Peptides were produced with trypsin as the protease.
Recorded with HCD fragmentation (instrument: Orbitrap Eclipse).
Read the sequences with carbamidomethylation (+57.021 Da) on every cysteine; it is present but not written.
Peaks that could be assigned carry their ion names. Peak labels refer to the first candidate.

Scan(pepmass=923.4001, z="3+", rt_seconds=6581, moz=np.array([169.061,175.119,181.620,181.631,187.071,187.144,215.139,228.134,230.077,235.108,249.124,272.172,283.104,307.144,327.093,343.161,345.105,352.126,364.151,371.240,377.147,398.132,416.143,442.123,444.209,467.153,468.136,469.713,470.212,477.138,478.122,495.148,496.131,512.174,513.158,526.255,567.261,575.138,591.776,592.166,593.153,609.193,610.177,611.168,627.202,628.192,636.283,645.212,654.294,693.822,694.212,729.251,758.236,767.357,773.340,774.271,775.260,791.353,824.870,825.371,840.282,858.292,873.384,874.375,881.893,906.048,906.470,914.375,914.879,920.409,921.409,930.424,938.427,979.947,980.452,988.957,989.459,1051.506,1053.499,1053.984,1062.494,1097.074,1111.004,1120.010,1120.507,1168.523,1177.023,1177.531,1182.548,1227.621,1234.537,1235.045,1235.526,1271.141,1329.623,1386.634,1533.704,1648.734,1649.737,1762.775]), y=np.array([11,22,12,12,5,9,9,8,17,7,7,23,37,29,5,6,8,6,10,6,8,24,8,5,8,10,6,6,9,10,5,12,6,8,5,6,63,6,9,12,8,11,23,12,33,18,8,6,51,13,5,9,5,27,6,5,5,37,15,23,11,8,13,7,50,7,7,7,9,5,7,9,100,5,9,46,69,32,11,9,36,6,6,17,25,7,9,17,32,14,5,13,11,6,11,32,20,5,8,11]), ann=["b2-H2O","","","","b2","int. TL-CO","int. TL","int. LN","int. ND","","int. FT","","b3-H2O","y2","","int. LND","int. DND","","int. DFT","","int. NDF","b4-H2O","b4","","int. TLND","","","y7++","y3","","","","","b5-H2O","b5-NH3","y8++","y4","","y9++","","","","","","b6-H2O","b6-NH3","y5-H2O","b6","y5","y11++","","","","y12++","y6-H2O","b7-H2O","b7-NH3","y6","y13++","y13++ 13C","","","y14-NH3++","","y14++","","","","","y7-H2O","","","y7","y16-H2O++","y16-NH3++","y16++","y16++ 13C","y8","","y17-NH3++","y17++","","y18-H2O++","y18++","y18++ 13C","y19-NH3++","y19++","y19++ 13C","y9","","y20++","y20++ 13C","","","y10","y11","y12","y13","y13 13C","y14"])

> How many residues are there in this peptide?
Peptide length = 23 residues.

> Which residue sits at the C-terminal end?
Lysine [K].

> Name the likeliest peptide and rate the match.
  EGNDNDFTLNDFGFMIFHSPYCK - secure

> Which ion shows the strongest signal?
That peak, m/z 938.427, is y7: the last 7 residues (FHSPYCK), charge 1+.

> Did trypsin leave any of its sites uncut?
None.

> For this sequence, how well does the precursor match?
By calculation the m/z is 923.3967, which means an error of +3.7 ppm.